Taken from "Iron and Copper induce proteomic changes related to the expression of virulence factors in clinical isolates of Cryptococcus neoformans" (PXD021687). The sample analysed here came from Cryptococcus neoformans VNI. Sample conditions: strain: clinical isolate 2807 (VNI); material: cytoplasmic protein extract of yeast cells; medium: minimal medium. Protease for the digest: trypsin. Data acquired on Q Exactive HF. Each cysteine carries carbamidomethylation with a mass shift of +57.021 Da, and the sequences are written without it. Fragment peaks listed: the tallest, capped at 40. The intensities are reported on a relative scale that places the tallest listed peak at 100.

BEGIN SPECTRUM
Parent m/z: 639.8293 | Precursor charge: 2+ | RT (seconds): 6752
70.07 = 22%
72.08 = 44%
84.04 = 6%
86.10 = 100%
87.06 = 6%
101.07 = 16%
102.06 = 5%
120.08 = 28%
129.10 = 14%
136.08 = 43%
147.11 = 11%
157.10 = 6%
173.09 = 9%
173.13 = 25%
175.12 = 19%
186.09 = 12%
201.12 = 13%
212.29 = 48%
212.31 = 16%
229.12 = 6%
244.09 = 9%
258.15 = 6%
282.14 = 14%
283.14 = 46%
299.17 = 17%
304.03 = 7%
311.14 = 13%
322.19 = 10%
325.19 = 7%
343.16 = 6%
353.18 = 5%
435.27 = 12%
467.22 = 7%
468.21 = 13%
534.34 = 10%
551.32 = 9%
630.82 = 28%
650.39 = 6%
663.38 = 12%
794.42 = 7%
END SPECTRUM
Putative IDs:
1. QGLADMEVLFR 99%
Molecular formula: C56H91N15O17S
Error: +0.2 ppm
Measured neutral mass: 1277.644 Da
Identified fragments: immonium V at 72.08; immonium E-H2O at 84.04; immonium L/I at 86.10; a1 at 101.07; immonium E at 102.06; immonium F at 120.08; y1 at 175.12; b2 at 186.09; int EV-CO at 201.12; int EV at 229.12; b3-NH3 at 282.14; b3 at 299.17; y2 at 322.19; b4-NH3 at 353.18; y3 at 435.27; b5-H2O at 467.22; b5-NH3 at 468.21; y4 at 534.34; p-H2O(2+) at 630.82; y5 at 663.38; y6 at 794.42